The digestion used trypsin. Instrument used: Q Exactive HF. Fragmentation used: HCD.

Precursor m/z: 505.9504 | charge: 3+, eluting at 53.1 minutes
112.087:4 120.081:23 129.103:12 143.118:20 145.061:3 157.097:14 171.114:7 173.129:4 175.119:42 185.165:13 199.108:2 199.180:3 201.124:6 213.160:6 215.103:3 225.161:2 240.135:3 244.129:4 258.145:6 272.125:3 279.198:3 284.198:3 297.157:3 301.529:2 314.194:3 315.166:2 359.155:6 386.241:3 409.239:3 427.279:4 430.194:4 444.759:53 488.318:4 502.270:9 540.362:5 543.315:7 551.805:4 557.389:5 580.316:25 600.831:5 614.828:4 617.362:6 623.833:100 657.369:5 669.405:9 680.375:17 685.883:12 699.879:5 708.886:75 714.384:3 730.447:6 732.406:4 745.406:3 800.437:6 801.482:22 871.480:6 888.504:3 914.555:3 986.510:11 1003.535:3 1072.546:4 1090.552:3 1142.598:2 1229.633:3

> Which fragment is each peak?
175.119 = y1 | 557.389 = y4 | 279.198 = y4^2+ | 409.239 = y6^2+ | 888.504 = y7 | 444.759 = y7^2+ | 1003.535 = y8 | 502.270 = y8^2+ | 551.805 = y9^2+ | 580.316 = y10^2+ | 623.833 = y11^2+ | 680.375 = y12^2+ | 708.886 = y13^2+ | 157.097 = b2 | 314.194 = y2-17 | 427.279 = y3-17 | 540.362 = y4-17 | 669.405 = y5-17 | 871.480 = y7-17 | 986.510 = y8-17 | 1142.598 = y10-17 | 1229.633 = y11-17 | 614.828 = y11-18^2+ | 699.879 = y13-18^2+ | 129.103 = a2 | 143.118 = internal GI-28 | 145.061 = internal SG | 171.114 = internal GI | 173.129 = internal IS-28 | 201.124 = internal IS | 215.103 = internal VD | 240.135 = internal GIS-18 | 244.129 = internal SGV | 258.145 = internal GIS | 272.125 = internal GVD | 315.166 = internal GISG | 359.155 = internal SGVD | 112.087 = immonium R-17

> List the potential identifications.
  VGISGVDAMELLRR (very high)

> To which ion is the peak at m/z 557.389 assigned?
The annotation at m/z 557.389 is y4, which stands for the last 4 residues (LLRR), charge 1+.